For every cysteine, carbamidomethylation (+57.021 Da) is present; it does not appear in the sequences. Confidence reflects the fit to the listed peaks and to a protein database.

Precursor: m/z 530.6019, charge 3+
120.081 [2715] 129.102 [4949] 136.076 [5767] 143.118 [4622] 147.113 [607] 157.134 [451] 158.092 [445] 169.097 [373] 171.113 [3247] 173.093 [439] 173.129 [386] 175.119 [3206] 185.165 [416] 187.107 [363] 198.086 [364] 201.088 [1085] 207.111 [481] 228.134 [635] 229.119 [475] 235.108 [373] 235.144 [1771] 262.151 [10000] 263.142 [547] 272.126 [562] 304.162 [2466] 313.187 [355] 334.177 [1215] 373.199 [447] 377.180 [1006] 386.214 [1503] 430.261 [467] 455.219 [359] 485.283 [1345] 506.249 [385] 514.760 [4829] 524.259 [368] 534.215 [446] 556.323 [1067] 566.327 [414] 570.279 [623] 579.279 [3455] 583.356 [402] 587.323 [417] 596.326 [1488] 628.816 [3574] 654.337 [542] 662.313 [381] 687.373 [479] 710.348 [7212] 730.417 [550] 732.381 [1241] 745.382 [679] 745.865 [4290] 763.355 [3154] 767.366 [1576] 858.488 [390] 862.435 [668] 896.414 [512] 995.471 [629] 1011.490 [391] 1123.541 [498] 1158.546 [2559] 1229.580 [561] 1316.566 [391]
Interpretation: VAYVEPSVRPDDSR
Probability correct: 99%
Other contenders: none in contention
Formula: C68H108N20O24
Calculated monoisotopic mass: 1588.7845 Da
Mass error: -0.4 ppm
Intensity explained: 60%
Cleavages seen: 8 of 13
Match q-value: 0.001
Taxon: Frankia alni
Neutral mass: 1588.784 Da
Stretches of unproven order: P6-D11
Fragment assignments: y(1) = 175.119; y(2) = 262.151; y(3) = 377.180; y(9)++ = 514.760; y(10)++ = 579.279; y(11)++ = 628.816; y(12)++ = 710.348; y(13)++ = 745.865; b(2) = 171.113; b(3) = 334.177; y(1)-NH3 = 158.092; y(9)-NH3 = 1011.490; y(9)-NH3++ = 506.249; y(10)-H2O++ = 570.279; a(2) = 143.118; internal SV-H2O = 169.097; internal SV = 187.107; internal AY-CO = 207.111; internal VE = 229.119; internal AY = 235.108; internal YV-CO = 235.144; internal YV = 263.142; imm Y = 136.076

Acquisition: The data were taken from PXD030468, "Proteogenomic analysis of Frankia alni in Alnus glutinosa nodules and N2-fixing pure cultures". In terms of species, the sample is from Frankia alni. Recorded for this sample: strain: ACN14a. The proteins had been digested by trypsin. Measurements were performed with Q Exactive HF as the instrument.